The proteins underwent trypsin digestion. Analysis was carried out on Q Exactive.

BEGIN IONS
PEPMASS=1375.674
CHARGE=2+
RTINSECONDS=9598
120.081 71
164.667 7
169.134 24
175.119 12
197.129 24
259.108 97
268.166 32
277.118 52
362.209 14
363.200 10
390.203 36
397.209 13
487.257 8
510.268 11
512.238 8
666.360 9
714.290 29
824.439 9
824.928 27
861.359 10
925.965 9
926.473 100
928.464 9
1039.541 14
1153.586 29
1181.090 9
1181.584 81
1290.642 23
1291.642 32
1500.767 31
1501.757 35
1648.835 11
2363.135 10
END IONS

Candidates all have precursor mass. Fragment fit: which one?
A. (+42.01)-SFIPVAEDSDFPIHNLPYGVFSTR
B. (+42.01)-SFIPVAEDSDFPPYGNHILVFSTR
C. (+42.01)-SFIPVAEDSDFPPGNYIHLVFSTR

(+42.01)-SFIPVAEDSDFPIHNLPYGVFSTR, option A.

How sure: secure
Annotation: {"y8": 926.47, "b2-H2O": 259.11, "Imm-F": 120.08, "b2": 277.12, "b3": 390.20, "PVA internal": 268.17, "y11+i": 1291.64, "y10": 1153.59, "PV-CO internal": 169.13, "PV internal": 197.13, "y11": 1290.64, "y9": 1039.54, "a3": 362.21, "PVAE internal": 397.21, "y1": 175.12, "y4": 510.27, "y3": 363.20, "y6": 666.36, "y14^2": 824.44, "y21^2": 1181.09, "PVAED internal": 512.24, "b4": 487.26}